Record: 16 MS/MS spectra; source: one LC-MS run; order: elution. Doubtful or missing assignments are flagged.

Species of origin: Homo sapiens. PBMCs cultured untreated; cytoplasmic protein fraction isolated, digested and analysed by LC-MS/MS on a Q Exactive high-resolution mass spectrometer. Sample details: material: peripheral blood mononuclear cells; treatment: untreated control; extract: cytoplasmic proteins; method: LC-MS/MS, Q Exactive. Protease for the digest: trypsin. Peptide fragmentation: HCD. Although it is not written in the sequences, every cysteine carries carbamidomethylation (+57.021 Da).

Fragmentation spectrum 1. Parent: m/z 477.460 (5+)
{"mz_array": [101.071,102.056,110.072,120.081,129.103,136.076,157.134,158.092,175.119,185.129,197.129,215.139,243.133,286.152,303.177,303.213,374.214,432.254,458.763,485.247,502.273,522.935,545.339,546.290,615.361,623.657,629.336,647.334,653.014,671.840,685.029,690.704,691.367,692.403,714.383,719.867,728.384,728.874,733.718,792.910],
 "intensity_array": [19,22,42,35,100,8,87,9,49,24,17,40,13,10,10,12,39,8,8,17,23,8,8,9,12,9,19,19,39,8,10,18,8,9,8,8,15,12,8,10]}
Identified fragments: 175.119: y(1) +R; 303.177: y(2) +Q; 374.214: y(3) +A; 502.273: y(4) +Q; 615.361: y(5) +L; 629.336: y(15)³⁺; 653.014: y(16)³⁺ +A; 690.704: y(17)³⁺ +L; 733.718: y(18)³⁺ +E; 185.129: b(2) +AL; 158.092: y(1)-NH3; 286.152: y(2)-NH3; 485.247: y(4)-NH3; 157.134: a(2); 215.139: internal LE-CO; 243.133: internal LE; 101.071: Imm-Q; 102.056: Imm-E; 110.072: Imm-H
Best hit: ALELAHRELQGRHEQLQAQR, probability 90%

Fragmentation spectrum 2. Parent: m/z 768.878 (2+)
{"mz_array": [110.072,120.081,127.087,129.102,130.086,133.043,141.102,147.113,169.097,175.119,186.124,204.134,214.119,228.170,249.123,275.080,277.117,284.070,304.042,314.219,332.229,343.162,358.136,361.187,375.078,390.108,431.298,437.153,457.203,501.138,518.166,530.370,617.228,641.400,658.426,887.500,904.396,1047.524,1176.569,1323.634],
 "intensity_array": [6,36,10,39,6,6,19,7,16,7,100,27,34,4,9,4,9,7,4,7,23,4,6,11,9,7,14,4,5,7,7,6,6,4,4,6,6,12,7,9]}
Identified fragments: 147.113: y(1) +K; 204.134: y(2) +G; 332.229: y(3) +K; 431.298: y(4) +V; 530.370: y(5) +V; 658.426: y(6) +Q; 887.500: y(8) +ND; 1047.524: y(9) +C; 1176.569: y(10) +E; 1323.634: y(11) +F; 214.119: b(2) +NV; 361.187: b(3) +F; 129.102: y(1)-H2O; 130.086: y(1)-NH3; 314.219: y(3)-H2O; 641.400: y(6)-NH3; 186.124: a(2); 228.170: internal VK; 249.123: internal FE-CO; 275.080: internal CN; 277.117: internal FE; 343.162: internal DQV; 358.136: internal NDQ; 390.108: internal CND; 457.203: internal NDQV; 518.166: internal CNDQ; 120.081: Imm-F; 133.043: Imm-C(cam)
Best hit: NVFECNDQVVKGK, probability 99%

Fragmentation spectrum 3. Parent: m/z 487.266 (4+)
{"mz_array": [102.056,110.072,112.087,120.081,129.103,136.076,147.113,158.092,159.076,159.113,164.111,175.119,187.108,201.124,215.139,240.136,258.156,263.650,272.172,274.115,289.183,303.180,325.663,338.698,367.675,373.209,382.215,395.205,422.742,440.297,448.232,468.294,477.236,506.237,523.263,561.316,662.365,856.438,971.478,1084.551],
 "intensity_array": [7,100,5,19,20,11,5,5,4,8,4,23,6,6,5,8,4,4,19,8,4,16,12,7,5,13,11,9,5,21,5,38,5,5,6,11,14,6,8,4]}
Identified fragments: 175.119: y(1) +R; 448.232: y(3) +CL; 561.316: y(4) +L; 662.365: y(5) +T; 856.438: y(7) +GH; 971.478: y(8) +N(deam); 1084.551: y(9) +I; 258.156: b(2) +RT; 468.294: b(4) +PL; 303.180: b(5)²⁺ +H; 338.698: b(6)²⁺ +A; 382.215: b(7)²⁺ +S; 158.092: y(1)-NH3; 477.236: y(8)-H2O²⁺; 373.209: b(7)-H2O²⁺; 422.742: b(8)-H2O²⁺; 440.297: a(4); 159.076: internal AS; 159.113: internal SV-CO; 187.108: internal SV; 215.139: internal TL; 395.205: internal HASV; 110.072: Imm-H; 112.087: Imm-R-NH3
Best hit: RTPLHASVIN(deam)GHTLCLR, probability 99%

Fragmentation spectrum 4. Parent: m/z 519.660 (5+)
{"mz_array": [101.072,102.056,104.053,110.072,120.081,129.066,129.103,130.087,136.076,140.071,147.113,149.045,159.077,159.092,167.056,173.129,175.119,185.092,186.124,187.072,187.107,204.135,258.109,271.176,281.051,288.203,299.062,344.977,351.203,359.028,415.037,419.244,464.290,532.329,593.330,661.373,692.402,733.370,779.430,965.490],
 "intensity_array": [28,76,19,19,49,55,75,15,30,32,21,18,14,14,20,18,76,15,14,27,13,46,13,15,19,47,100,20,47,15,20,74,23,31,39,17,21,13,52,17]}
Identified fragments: 175.119: y(1) +R; 288.203: y(2) +L; 419.244: y(3) +M; 532.329: y(4) +L; 661.373: y(5) +E; 733.370: y(11)²⁺; 271.176: y(2)-NH3; 593.330: y(9)-H2O²⁺; 102.056: a(1); 101.072: Imm-Q; 104.053: Imm-M
Best hit: ETVEREKEQMMREKEELMLR, probability 90%

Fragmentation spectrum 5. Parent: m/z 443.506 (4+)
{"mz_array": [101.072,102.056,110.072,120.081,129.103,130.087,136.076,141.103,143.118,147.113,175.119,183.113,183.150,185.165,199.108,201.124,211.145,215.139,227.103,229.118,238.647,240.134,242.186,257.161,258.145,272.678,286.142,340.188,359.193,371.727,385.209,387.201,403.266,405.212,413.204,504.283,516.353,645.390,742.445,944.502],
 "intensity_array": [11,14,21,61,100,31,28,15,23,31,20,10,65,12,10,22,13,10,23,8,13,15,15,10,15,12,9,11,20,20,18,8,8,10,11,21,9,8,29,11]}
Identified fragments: 147.113: y(1) +K; 403.266: y(3) +KQ; 516.353: y(4) +L; 645.390: y(5) +E; 742.445: y(6) +P; 371.727: y(6)²⁺; 944.502: y(8) +SD; 405.212: b(3) +FKE; 504.283: b(4) +V; 129.103: y(1)-H2O; 130.087: y(1)-NH3; 257.161: y(2)-H2O; 258.145: y(2)-NH3; 387.201: b(3)-H2O; 340.188: internal PEL; 413.204: internal PISD; 101.072: Imm-Q; 102.056: Imm-E; 120.081: Imm-F
Best hit: FKEVIPISDPELKQK, probability 99%

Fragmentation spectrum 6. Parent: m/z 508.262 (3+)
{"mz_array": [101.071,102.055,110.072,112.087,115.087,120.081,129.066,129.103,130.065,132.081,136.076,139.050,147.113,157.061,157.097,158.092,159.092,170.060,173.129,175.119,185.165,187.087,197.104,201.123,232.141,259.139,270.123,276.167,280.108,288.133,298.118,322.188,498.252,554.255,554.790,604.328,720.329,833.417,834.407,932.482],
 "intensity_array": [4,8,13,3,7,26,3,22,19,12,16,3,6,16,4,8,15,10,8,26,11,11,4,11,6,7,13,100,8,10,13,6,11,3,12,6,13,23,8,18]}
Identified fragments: 175.119: y(1) +R; 276.167: y(2) +T; 554.255: y(4) +YD; 498.252: y(8)²⁺; 554.790: y(9)²⁺ +L; 604.328: y(10)²⁺ +V; 158.092: y(1)-NH3; 259.139: y(2)-NH3; 298.118: b(2)-H2O; 102.055: a(1); 288.133: a(2); 112.087: Imm-R-NH3; 136.076: Imm-Y; 159.092: Imm-W
Best hit: EWVLGRVEYDTR, probability 99%

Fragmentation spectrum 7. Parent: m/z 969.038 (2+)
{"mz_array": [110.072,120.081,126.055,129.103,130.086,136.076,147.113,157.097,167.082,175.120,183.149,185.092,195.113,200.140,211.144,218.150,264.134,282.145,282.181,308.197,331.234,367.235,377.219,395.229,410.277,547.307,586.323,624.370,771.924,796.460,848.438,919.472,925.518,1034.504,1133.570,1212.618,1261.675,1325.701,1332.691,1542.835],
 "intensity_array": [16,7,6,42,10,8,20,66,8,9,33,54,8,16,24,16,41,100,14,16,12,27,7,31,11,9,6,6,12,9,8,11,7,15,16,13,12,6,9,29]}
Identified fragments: 147.113: y(1) +K; 218.150: y(2) +A; 331.234: y(3) +L; 547.307: y(5) +TD; 848.438: y(8) +TAE; 919.472: y(9) +A; 1034.504: y(10) +D; 1133.570: y(11) +V; 1261.675: y(12) +K; 1332.691: y(13) +A; 1542.835: y(15) +PL; 771.924: y(15)²⁺; 925.518: y(18)²⁺ +PPI; 185.092: b(2) +SP; 282.145: b(3) +P; 395.229: b(4) +I; 129.103: y(1)-H2O; 130.086: y(1)-NH3; 200.140: y(2)-H2O; 167.082: b(2)-H2O; 264.134: b(3)-H2O; 377.219: b(4)-H2O; 157.097: a(2); 367.235: a(4); 183.149: internal PI-CO; 195.113: internal PP; 211.144: internal PI; 282.181: internal PLA; 308.197: internal PPI; 410.277: internal PLAK; 624.370: internal PLAKVD
Best hit: SPPIPLAKVDATAETDLAK, probability 99%

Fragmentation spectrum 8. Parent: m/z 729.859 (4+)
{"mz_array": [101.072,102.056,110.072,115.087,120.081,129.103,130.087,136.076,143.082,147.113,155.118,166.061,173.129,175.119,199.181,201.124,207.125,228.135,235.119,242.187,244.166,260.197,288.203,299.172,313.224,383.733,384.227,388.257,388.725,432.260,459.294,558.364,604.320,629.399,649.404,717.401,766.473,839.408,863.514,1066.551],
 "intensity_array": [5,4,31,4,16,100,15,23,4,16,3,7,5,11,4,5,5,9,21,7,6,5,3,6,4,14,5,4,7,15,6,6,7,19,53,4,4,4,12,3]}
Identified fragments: 147.113: y(1) +K; 260.197: y(2) +L; 388.257: y(4) +GA; 459.294: y(5) +A; 558.364: y(6) +V; 629.399: y(7) +A; 383.733: y(8)²⁺ +H; 863.514: y(9) +P; 432.260: y(9)²⁺; 242.187: b(2) +LK; 313.224: b(3) +A; 129.103: y(1)-H2O; 130.087: y(1)-NH3; 115.087: internal AA-CO; 143.082: internal AA; 207.125: internal PH-CO; 228.135: internal VAG; 235.119: internal PH; 299.172: internal AVAG; 102.056: Imm-E; 110.072: Imm-H; 120.081: Imm-F; 136.076: Imm-Y
Best hit: LKAALDCSTSHLDEFYSDPHAVAGALK, probability 90%

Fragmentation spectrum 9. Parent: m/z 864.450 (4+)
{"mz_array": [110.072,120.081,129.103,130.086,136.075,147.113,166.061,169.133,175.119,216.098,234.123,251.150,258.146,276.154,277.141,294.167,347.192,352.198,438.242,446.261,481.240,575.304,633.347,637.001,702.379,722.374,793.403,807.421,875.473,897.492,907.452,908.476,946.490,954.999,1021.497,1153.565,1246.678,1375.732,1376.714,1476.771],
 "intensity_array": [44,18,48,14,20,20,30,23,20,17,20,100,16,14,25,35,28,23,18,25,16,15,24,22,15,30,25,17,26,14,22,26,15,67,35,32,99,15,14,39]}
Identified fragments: 147.113: y(1) +K; 276.154: y(2) +E; 347.192: y(3) +A; 446.261: y(4) +V; 575.304: y(5) +E; 722.374: y(6) +F; 793.403: y(7) +A; 907.452: y(8) +N; 1021.497: y(9) +N; 294.167: b(2) +HR; 633.347: b(5) +PEL; 875.473: b(7) +IE; 438.242: b(7)²⁺; 1153.565: b(9) +YD; 897.492: b(14)²⁺; 954.999: b(15)²⁺ +D; 637.001: b(15)³⁺; 702.379: b(17)³⁺ +PV; 129.103: y(1)-H2O; 130.086: y(1)-NH3; 258.146: y(2)-H2O; 277.141: b(2)-NH3; 946.490: b(15)-NH3²⁺; 216.098: internal TN; 110.072: Imm-H; 120.081: Imm-F; 136.075: Imm-Y
Best hit: HRPELIEYDKLRKDDPVTNLNNAFEVAEK as its M+1 isotope, probability 90%

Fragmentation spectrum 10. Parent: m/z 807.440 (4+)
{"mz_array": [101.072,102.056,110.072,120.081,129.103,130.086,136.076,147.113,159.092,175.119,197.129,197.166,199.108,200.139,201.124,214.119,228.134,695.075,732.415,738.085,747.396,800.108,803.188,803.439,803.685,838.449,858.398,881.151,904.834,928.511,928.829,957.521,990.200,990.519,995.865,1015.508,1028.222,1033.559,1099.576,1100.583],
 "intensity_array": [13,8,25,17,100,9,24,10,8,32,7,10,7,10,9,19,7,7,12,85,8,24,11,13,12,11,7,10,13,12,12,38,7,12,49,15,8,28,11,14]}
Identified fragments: 175.119: y(1) +R; 695.075: y(17)³⁺; 738.085: y(18)³⁺ +E; 800.108: y(20)³⁺ +AD; 838.449: y(21)³⁺ +D; 881.151: y(22)³⁺ +K; 904.834: y(23)³⁺ +A; 928.511: y(24)³⁺ +A; 957.521: y(25)³⁺ +S; 995.865: y(26)³⁺ +D; 1033.559: y(27)³⁺ +L; 1015.508: b(10); 803.188: precursor-NH3⁴⁺; 200.139: internal AK; 228.134: internal VQ; 101.072: Imm-Q; 102.056: Imm-E; 803.439: precursor-NH3⁴⁺ iso1; 803.685: precursor-NH3⁴⁺ iso2
Best hit: KLDSAAKDADERIEKVQTRLEETQALLR, probability 90%

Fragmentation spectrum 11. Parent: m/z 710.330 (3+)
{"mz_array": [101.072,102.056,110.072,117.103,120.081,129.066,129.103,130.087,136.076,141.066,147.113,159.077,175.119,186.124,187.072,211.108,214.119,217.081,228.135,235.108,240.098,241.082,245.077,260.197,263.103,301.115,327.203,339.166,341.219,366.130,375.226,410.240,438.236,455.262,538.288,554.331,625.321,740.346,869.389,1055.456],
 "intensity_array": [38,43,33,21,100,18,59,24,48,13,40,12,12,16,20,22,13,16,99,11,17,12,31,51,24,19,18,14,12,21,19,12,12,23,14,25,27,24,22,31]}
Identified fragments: 147.113: y(1) +K; 260.197: y(2) +L; 375.226: y(3) +D; 538.288: y(4) +Y; 625.321: y(5) +S; 740.346: y(6) +D; 869.389: y(7) +E; 1055.456: y(9) +GE; 228.135: b(2) +VQ; 341.219: b(3) +L; 455.262: b(4) +N; 554.331: b(5) +V; 129.103: y(1)-H2O; 130.087: y(1)-NH3; 211.108: b(2)-NH3; 438.236: b(4)-NH3; 159.077: internal GE-CO; 186.124: internal NV-CO; 187.072: internal GE; 214.119: internal NV; 217.081: internal DE-CO; 235.108: internal FD-CO; 245.077: internal DE; 263.103: internal FD; 327.203: internal LNV; 366.130: internal DSY; 101.072: Imm-Q; 102.056: Imm-E; 120.081: Imm-F; 136.076: Imm-Y
Best hit: VQLNVFDEQGEEDSYDLK as its M+1 isotope, probability 90%

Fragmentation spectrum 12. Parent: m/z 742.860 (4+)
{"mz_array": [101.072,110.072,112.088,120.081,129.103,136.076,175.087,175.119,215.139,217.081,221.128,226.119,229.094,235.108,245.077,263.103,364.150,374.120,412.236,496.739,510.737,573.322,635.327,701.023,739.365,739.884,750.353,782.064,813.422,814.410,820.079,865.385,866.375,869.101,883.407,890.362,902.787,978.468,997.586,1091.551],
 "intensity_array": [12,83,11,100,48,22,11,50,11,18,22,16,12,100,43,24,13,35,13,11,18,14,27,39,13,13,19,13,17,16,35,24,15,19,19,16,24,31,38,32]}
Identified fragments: 175.119: y(1) +R; 573.322: y(5); 412.236: y(7)²⁺ +LH; 739.884: y(13)²⁺; 813.422: y(14)²⁺ +F; 701.023: y(18)³⁺; 739.365: y(19)³⁺ +D; 782.064: y(20)³⁺ +K; 820.079: y(21)³⁺ +N; 869.101: y(22)³⁺ +F; 902.787: y(23)³⁺ +T; 263.103: b(2) +DF; 364.150: b(3) +T; 235.108: a(2); 101.072: Imm-Q; 110.072: Imm-H; 112.088: Imm-R-NH3; 120.081: Imm-F
Best hit: DFTFNKDGFRDFPAMVQELHQGGRR, probability 90%

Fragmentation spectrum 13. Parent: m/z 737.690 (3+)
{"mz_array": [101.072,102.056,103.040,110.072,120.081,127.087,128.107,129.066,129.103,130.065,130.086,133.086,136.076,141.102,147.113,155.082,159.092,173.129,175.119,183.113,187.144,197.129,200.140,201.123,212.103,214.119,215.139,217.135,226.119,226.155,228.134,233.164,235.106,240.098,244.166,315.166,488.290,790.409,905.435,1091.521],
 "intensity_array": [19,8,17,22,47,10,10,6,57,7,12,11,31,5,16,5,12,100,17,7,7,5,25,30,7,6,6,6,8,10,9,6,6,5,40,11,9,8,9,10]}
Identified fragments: 147.113: y(1) +K; 244.166: y(2) +P; 488.290: y(4) +PF; 790.409: y(7) +STN; 905.435: y(8) +D; 1091.521: y(9) +W; 201.123: b(2) +TV; 315.166: b(3) +N; 129.103: y(1)-H2O; 130.086: y(1)-NH3; 226.155: y(2)-H2O; 183.113: b(2)-H2O; 173.129: a(2); 187.144: internal LT-CO; 197.129: internal LT-H2O; 200.140: internal NL-CO; 212.103: internal NP; 214.119: internal VN; 215.139: internal LT; 228.134: internal NL; 235.106: internal FS; 120.081: Imm-F; 159.092: Imm-W
Best hit: TVNLTDFSNKWDSTNPFPK, probability 90%

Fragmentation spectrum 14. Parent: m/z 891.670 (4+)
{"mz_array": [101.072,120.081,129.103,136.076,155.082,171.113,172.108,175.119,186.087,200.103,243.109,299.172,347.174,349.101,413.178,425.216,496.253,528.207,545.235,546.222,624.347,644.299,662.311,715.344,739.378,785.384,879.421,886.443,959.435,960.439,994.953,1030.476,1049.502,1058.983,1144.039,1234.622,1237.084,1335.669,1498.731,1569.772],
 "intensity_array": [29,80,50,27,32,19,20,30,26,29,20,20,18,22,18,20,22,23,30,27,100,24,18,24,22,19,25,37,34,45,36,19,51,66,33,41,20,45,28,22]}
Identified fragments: 175.119: y(1) +R; 425.216: y(3) +SY; 496.253: y(4) +A; 624.347: y(5) +K; 739.378: y(6) +D; 886.443: y(7) +F; 1049.502: y(8) +Y; 1234.622: y(10) +GK; 1335.669: y(11) +T; 1498.731: y(12) +Y; 1569.772: y(13) +A; 785.384: y(13)²⁺; 879.421: y(15)²⁺ +GM; 959.435: y(16)²⁺ +C; 994.953: y(17)²⁺ +A; 1030.476: y(18)²⁺ +A; 1058.983: y(19)²⁺ +G; 1144.039: y(21)²⁺ +GL; 200.103: b(2) +QA; 347.174: b(3) +F; 662.311: b(6) +TDV; 545.235: b(5)-H2O; 546.222: b(5)-NH3; 644.299: b(6)-H2O; 715.344: b(7)-H2O; 960.439: b(10)-H2O; 101.072: a(1); 172.108: a(2); 171.113: internal VA; 299.172: internal GLGA; 349.101: internal CGM; 120.081: Imm-F; 136.076: Imm-Y
Best hit: QAFTDVATGSLGQ(deam)GLGAACGMAYTGKYFDKASYR, probability 85%; alternatively QAFTDVATGSLGQGLGAACGMAYTGKYFDKASYR as its M+1 isotope, probability 15%

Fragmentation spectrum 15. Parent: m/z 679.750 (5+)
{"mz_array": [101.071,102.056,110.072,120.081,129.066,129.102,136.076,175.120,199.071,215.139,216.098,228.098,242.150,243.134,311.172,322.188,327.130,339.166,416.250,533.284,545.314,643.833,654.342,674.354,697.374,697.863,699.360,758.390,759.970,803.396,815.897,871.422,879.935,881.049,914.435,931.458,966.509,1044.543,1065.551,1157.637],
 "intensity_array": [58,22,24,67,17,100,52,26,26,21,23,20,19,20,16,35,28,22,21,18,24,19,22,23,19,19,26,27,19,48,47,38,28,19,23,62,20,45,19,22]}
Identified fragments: 545.314: y(4); 674.354: y(5) +E; 803.396: y(6) +E; 931.458: y(7) +Q; 1044.543: y(8) +L; 1157.637: y(9) +L; 643.833: y(10)²⁺ +E; 758.390: y(12)²⁺ +TQ; 815.897: y(13)²⁺ +D; 879.935: y(14)²⁺ +Q; 416.250: b(4); 1065.551: b(10); 533.284: b(10)²⁺; 654.342: b(12)²⁺ +LE; 697.863: b(13)²⁺ +S; 129.102: y(1)-H2O; 914.435: y(7)-NH3; 699.360: y(11)-NH3²⁺; 871.422: y(14)-NH3²⁺; 215.139: internal LT; 216.098: internal SQ; 242.150: internal QL; 243.134: internal LE; 101.071: Imm-Q; 102.056: Imm-E; 120.081: Imm-F
Best hit: SSKLTKDFSALESQLQDTQELLQEENRQK as its M+1 isotope, probability 90%

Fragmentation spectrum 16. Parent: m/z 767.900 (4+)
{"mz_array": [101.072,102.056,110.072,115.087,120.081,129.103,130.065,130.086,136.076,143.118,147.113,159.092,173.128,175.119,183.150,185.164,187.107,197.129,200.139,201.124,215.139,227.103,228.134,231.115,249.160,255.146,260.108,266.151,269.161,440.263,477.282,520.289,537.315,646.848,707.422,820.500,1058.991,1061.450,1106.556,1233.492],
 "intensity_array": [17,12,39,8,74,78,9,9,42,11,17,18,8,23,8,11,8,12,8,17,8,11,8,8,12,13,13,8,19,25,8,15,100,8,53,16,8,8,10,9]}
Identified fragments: 175.119: y(1) +R; 440.263: y(4) +PAP; 537.315: y(5) +P; 269.161: y(5)²⁺; 707.422: y(7) +GI; 820.500: y(8) +I; 260.108: b(2) +VC; 1061.450: b(9); 1233.492: b(11) +GD; 255.146: y(2)-NH3; 520.289: y(5)-NH3; 1058.991: b(19)-H2O²⁺; 197.129: internal TL-H2O; 215.139: internal TL; 266.151: internal PPA; 101.072: Imm-Q; 102.056: Imm-E; 120.081: Imm-F
Best hit: VCQGEREMAGDNKLLGQFTLIGIPPAPR as its M+1 isotope, probability 80%; alternatively VCQGEREMAGDN(deam)KLLGQFTLIGIPPAPR, probability 5%